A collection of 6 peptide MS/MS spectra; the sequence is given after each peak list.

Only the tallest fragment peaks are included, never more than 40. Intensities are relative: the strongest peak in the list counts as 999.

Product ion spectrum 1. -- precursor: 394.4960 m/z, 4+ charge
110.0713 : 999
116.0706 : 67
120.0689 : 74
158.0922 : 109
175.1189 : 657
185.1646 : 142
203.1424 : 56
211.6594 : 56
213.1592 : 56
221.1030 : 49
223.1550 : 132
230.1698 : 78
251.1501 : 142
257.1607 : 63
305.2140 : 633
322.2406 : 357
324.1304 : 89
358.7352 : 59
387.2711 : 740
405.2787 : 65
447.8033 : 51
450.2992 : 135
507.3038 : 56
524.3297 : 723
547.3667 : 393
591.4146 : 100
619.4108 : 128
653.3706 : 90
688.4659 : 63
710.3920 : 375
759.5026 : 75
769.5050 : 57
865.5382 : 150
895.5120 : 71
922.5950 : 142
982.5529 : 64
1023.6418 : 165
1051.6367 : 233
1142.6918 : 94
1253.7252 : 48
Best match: (tmtpro)-QK(tmtpro)GEHLVR (confidence 0.99)
Mods: a TMTpro tag on the N-terminus and a TMTpro tag on K2 | Monoisotopic mass: 1573.9550 Da | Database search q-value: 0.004 | Taxon: Mus musculus | Order not fixed by the main ion series: L6-V7
Marked peaks:
110.0713 : 999 [H immonium]
116.0706 : 67 [unknown]
120.0689 : 74 [unknown]
158.0922 : 109 [y_1-NH3]
175.1189 : 657 [y_1]
185.1646 : 142 [int(LV-CO)]
203.1424 : 56 [unknown]
211.6594 : 56 [unknown]
213.1592 : 56 [int(LV)]
221.1030 : 49 [unknown]
223.1550 : 132 [int(HL-CO)]
230.1698 : 78 [unknown]
251.1501 : 142 [int(HL)]
257.1607 : 63 [y_2-NH3]
305.2140 : 633 [whole tag]
322.2406 : 357 [unknown]
324.1304 : 89 [int(GEH)]
358.7352 : 59 [unknown]
387.2711 : 740 [y_3]
405.2787 : 65 [a_1]
447.8033 : 51 [unknown]
450.2992 : 135 [unknown]
507.3038 : 56 [y_4-NH3]
524.3297 : 723 [y_4]
547.3667 : 393 [unknown]
591.4146 : 100 [unknown]
619.4108 : 128 [unknown]
653.3706 : 90 [y_5]
688.4659 : 63 [unknown]
710.3920 : 375 [y_6]
759.5026 : 75 [unknown]
769.5050 : 57 [unknown]
865.5382 : 150 [unknown]
895.5120 : 71 [unknown]
922.5950 : 142 [b_3]
982.5529 : 64 [unknown]
1023.6418 : 165 [a_4]
1051.6367 : 233 [b_4]
1142.6918 : 94 [y_7]
1253.7252 : 48 [unknown]

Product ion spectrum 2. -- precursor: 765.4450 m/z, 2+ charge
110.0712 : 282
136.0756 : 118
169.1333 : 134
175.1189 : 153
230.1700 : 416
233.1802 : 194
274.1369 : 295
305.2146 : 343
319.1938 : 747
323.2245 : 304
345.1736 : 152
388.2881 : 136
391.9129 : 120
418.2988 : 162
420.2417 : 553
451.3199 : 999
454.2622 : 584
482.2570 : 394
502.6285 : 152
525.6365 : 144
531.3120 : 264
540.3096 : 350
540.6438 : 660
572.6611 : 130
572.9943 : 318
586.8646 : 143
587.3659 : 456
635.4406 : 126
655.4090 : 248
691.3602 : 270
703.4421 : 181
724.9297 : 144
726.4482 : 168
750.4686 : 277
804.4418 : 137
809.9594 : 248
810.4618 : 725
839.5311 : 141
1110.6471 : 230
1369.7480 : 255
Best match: (tmtpro)-DGVDLAGFK(tmtpro) (confidence 0.99)
Mods: a TMTpro tag on the N-terminus and a TMTpro tag on K9 | Monoisotopic mass: 1528.8746 Da | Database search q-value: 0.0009 | Taxon: Mus musculus | Order not fixed by the main ion series: G2-D4, G7-F8
Marked peaks:
110.0712 : 282 [unknown]
136.0756 : 118 [unknown]
169.1333 : 134 [unknown]
175.1189 : 153 [unknown]
230.1700 : 416 [unknown]
233.1802 : 194 [unknown]
274.1369 : 295 [unknown]
305.2146 : 343 [whole tag]
319.1938 : 747 [unknown]
323.2245 : 304 [unknown]
345.1736 : 152 [unknown]
388.2881 : 136 [unknown]
391.9129 : 120 [unknown]
418.2988 : 162 [unknown]
420.2417 : 553 [b_1]
451.3199 : 999 [y_1]
454.2622 : 584 [unknown]
482.2570 : 394 [unknown]
502.6285 : 152 [unknown]
525.6365 : 144 [unknown]
531.3120 : 264 [unknown]
540.3096 : 350 [unknown]
540.6438 : 660 [unknown]
572.6611 : 130 [unknown]
572.9943 : 318 [unknown]
586.8646 : 143 [unknown]
587.3659 : 456 [unknown]
635.4406 : 126 [unknown]
655.4090 : 248 [y_3]
691.3602 : 270 [b_4]
703.4421 : 181 [unknown]
724.9297 : 144 [unknown]
726.4482 : 168 [y_4]
750.4686 : 277 [unknown]
804.4418 : 137 [b_5]
809.9594 : 248 [unknown]
810.4618 : 725 [unknown]
839.5311 : 141 [y_5]
1110.6471 : 230 [y_8]
1369.7480 : 255 [unknown]

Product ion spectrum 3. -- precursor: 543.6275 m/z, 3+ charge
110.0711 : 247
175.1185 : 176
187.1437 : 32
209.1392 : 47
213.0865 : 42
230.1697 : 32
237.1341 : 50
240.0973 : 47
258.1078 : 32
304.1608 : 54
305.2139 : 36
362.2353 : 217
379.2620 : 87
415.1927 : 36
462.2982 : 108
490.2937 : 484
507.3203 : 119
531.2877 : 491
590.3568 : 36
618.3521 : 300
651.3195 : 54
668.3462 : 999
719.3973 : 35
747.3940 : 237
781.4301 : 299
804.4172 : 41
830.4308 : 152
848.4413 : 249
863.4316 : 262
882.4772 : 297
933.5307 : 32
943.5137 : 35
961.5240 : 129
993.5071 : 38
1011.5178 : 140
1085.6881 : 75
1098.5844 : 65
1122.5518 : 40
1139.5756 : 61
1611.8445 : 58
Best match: (tmtpro)-GQQETLHVQER (confidence 0.99)
Mods: a TMTpro tag on the N-terminus | Monoisotopic mass: 1627.8603 Da | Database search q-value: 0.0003 | Taxon: Mus musculus | Order not fixed by the main ion series: V8-Q9
Marked peaks:
110.0711 : 247 [H immonium]
175.1185 : 176 [y_1]
187.1437 : 32 [unknown]
209.1392 : 47 [int(HV-CO)]
213.0865 : 42 [unknown]
230.1697 : 32 [unknown]
237.1341 : 50 [int(HV)]
240.0973 : 47 [int(QE-H2O)]
258.1078 : 32 [int(QE)]
304.1608 : 54 [y_2]
305.2139 : 36 [whole tag]
362.2353 : 217 [b_1]
379.2620 : 87 [unknown]
415.1927 : 36 [y_3-NH3]
462.2982 : 108 [a_2]
490.2937 : 484 [b_2]
507.3203 : 119 [unknown]
531.2877 : 491 [y_4]
590.3568 : 36 [a_3]
618.3521 : 300 [b_3]
651.3195 : 54 [y_5-NH3]
668.3462 : 999 [y_5]
719.3973 : 35 [a_4]
747.3940 : 237 [b_4]
781.4301 : 299 [y_6]
804.4172 : 41 [unknown]
830.4308 : 152 [b_5-H2O]
848.4413 : 249 [b_5]
863.4316 : 262 [unknown]
882.4772 : 297 [y_7]
933.5307 : 32 [a_6]
943.5137 : 35 [b_6-H2O]
961.5240 : 129 [b_6]
993.5071 : 38 [y_8-H2O]
1011.5178 : 140 [y_8]
1085.6881 : 75 [unknown]
1098.5844 : 65 [b_7]
1122.5518 : 40 [y_9-NH3]
1139.5756 : 61 [y_9]
1611.8445 : 58 [unknown]

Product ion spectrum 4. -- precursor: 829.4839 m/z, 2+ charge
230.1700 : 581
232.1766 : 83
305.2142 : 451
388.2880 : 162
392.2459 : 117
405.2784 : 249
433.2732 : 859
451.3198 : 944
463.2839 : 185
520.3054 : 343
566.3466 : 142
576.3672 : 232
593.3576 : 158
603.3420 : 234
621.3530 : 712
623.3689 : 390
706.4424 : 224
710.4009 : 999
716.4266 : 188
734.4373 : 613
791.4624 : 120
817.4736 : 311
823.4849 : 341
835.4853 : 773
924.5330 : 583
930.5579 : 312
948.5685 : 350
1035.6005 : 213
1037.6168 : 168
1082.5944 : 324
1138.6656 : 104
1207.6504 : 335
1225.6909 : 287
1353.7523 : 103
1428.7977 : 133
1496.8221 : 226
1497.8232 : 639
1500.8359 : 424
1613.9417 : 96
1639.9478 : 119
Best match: (tmtpro)-QSTITISGDK(tmtpro) (confidence 0.99)
Mods: a TMTpro tag on the N-terminus and a TMTpro tag on K10 | Monoisotopic mass: 1656.9543 Da | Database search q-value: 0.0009 | Taxon: Mus musculus | Order not fixed by the main ion series: none
Marked peaks:
230.1700 : 581 [unknown]
232.1766 : 83 [unknown]
305.2142 : 451 [whole tag]
388.2880 : 162 [unknown]
392.2459 : 117 [unknown]
405.2784 : 249 [a_1]
433.2732 : 859 [b_1]
451.3198 : 944 [y_1]
463.2839 : 185 [unknown]
520.3054 : 343 [b_2]
566.3466 : 142 [y_2]
576.3672 : 232 [unknown]
593.3576 : 158 [a_3]
603.3420 : 234 [b_3-H2O]
621.3530 : 712 [b_3]
623.3689 : 390 [y_3]
706.4424 : 224 [a_4]
710.4009 : 999 [y_4]
716.4266 : 188 [b_4-H2O]
734.4373 : 613 [b_4]
791.4624 : 120 [unknown]
817.4736 : 311 [b_5-H2O]
823.4849 : 341 [y_5]
835.4853 : 773 [b_5]
924.5330 : 583 [y_6]
930.5579 : 312 [b_6-H2O]
948.5685 : 350 [b_6]
1035.6005 : 213 [b_7]
1037.6168 : 168 [y_7]
1082.5944 : 324 [unknown]
1138.6656 : 104 [y_8]
1207.6504 : 335 [b_9]
1225.6909 : 287 [y_9]
1353.7523 : 103 [unknown]
1428.7977 : 133 [unknown]
1496.8221 : 226 [unknown]
1497.8232 : 639 [unknown]
1500.8359 : 424 [unknown]
1613.9417 : 96 [unknown]
1639.9478 : 119 [unknown]

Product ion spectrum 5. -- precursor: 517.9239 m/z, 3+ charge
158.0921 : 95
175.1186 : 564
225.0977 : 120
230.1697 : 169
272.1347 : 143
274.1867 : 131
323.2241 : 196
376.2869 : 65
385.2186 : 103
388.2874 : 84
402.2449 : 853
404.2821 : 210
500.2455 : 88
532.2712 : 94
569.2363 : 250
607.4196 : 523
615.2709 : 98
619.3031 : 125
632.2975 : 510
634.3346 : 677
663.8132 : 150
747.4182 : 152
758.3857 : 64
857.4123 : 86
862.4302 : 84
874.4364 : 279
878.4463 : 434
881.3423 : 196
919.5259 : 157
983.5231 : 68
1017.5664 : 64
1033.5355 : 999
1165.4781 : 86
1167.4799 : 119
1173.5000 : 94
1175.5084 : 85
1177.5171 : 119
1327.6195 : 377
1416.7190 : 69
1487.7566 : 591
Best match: [+304.2071]-C[+45.9877]DM[+15.9949]NDK[+304.2071]R (confidence 0.90)
Taxon: Mus musculus
Marked peaks:
158.0921 : 95 [y_1-NH3]
175.1186 : 564 [y_1]
225.0977 : 120 [unknown]
230.1697 : 169 [unknown]
272.1347 : 143 [unknown]
274.1867 : 131 [unknown]
323.2241 : 196 [unknown]
376.2869 : 65 [unknown]
385.2186 : 103 [unknown]
388.2874 : 84 [unknown]
402.2449 : 853 [unknown]
404.2821 : 210 [unknown]
500.2455 : 88 [unknown]
532.2712 : 94 [unknown]
569.2363 : 250 [b_2]
607.4196 : 523 [y_2]
615.2709 : 98 [unknown]
619.3031 : 125 [unknown]
632.2975 : 510 [unknown]
634.3346 : 677 [unknown]
663.8132 : 150 [unknown]
747.4182 : 152 [unknown]
758.3857 : 64 [unknown]
857.4123 : 86 [unknown]
862.4302 : 84 [unknown]
874.4364 : 279 [unknown]
878.4463 : 434 [unknown]
881.3423 : 196 [b_5-CH4SO]
919.5259 : 157 [y_5-CH4SO]
983.5231 : 68 [y_5]
1017.5664 : 64 [unknown]
1033.5355 : 999 [unknown]
1165.4781 : 86 [unknown]
1167.4799 : 119 [unknown]
1173.5000 : 94 [unknown]
1175.5084 : 85 [unknown]
1177.5171 : 119 [unknown]
1327.6195 : 377 [unknown]
1416.7190 : 69 [unknown]
1487.7566 : 591 [unknown]

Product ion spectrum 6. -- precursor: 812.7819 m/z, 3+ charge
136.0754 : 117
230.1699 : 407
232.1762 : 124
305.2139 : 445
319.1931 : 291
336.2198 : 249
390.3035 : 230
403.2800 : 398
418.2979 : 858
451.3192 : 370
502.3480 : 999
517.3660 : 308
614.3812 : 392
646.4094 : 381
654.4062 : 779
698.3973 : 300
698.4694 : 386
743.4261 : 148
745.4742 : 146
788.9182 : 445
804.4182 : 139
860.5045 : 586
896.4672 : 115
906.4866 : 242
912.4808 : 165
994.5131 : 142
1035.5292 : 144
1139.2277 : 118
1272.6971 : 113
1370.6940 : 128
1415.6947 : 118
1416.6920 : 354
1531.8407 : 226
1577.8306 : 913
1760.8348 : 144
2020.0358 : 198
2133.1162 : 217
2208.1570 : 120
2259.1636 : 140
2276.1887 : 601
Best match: (tmtpro)-LVEVDSGRQIEYEYK(tmtpro) (confidence 0.99)
Mods: a TMTpro tag on the N-terminus and a TMTpro tag on K15 | Monoisotopic mass: 2435.3193 Da | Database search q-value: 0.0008 | Taxon: Mus musculus | Order not fixed by the main ion series: S6-I10
Marked peaks:
136.0754 : 117 [Y immonium]
230.1699 : 407 [unknown]
232.1762 : 124 [unknown]
305.2139 : 445 [whole tag]
319.1931 : 291 [unknown]
336.2198 : 249 [unknown]
390.3035 : 230 [a_1]
403.2800 : 398 [unknown]
418.2979 : 858 [b_1]
451.3192 : 370 [y_1]
502.3480 : 999 [unknown]
517.3660 : 308 [b_2]
614.3812 : 392 [y_2]
646.4094 : 381 [b_3]
654.4062 : 779 [unknown]
698.3973 : 300 [unknown]
698.4694 : 386 [unknown]
743.4261 : 148 [y_3]
745.4742 : 146 [b_4]
788.9182 : 445 [y_10^2+]
804.4182 : 139 [unknown]
860.5045 : 586 [b_5]
896.4672 : 115 [unknown]
906.4866 : 242 [y_4]
912.4808 : 165 [unknown]
994.5131 : 142 [unknown]
1035.5292 : 144 [y_5]
1139.2277 : 118 [unknown]
1272.6971 : 113 [unknown]
1370.6940 : 128 [unknown]
1415.6947 : 118 [unknown]
1416.6920 : 354 [unknown]
1531.8407 : 226 [unknown]
1577.8306 : 913 [unknown]
1760.8348 : 144 [unknown]
2020.0358 : 198 [unknown]
2133.1162 : 217 [unknown]
2208.1570 : 120 [unknown]
2259.1636 : 140 [unknown]
2276.1887 : 601 [unknown]

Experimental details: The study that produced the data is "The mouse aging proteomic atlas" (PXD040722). Species: Mus musculus. Protein digestion was performed with trypsin. Measurements were performed with Orbitrap Fusion Lumos as the instrument.